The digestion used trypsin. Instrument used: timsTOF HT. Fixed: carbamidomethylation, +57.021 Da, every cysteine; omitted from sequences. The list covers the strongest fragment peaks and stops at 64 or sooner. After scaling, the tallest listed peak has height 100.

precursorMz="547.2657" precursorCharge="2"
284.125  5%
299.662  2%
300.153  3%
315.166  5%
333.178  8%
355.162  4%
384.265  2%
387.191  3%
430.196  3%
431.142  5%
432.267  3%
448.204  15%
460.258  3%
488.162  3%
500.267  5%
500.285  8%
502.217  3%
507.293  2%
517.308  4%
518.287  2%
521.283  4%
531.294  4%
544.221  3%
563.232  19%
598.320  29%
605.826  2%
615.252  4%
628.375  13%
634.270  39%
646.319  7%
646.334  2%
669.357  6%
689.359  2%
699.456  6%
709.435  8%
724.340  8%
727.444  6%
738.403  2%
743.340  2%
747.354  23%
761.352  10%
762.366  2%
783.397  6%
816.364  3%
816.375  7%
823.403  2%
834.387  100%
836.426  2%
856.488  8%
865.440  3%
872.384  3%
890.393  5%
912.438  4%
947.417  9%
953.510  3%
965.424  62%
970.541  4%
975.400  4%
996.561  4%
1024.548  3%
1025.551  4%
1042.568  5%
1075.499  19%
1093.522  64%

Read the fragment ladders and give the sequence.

The precursor at m/z 547.2657 with charge 2+ has a neutral mass of 1092.517 Da.

y-ion series, C-terminus onward, starting at 19.018 (water plus a proton):
y? 333.178: +314.160 = a gap that may be K + W (this step gives no order)
y? 448.204: +115.026 = D
y? 563.232: +115.028 = D
y? 634.270: +71.038 = A
y? 747.354: +113.084 = L/I
y? 834.387: +87.033 = S
y? 965.424: +131.037 = M
Step from the last y ion to MH+: 128.10 = K

b series, read from the N-terminus, starting from a proton (1.007):
b? 460.258: +459.251 = a gap of unknown composition
b? 531.294: +71.036 = A
b? 646.319: +115.025 = D
b? 761.352: +115.033 = D
b? 890.393: +129.041 = E
b? 947.417: +57.024 = G
Difference between MH+ less water and the last b ion: 128.10 = K

KMSLADDEGK is the matched peptide, and its calculated mass is 1092.512 Da. The ladders do not distinguish L from I.

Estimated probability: 99%
Peak assignments:
ion	m/z
y8	834.387
precursor	1093.522
y9	965.424
y6	634.270
y7	747.354
y5	563.232
y4	448.204
b7	761.352
b9	947.417
y3	333.178
b6	646.319
y8-H2O	816.375
internal ADDE	431.142
y3-H2O	315.166
b8	890.393
b5	531.294
a4	432.267
b4	460.258
internal SLAD	387.191
y4-H2O	430.196
b8-H2O	872.384
b7-H2O	743.340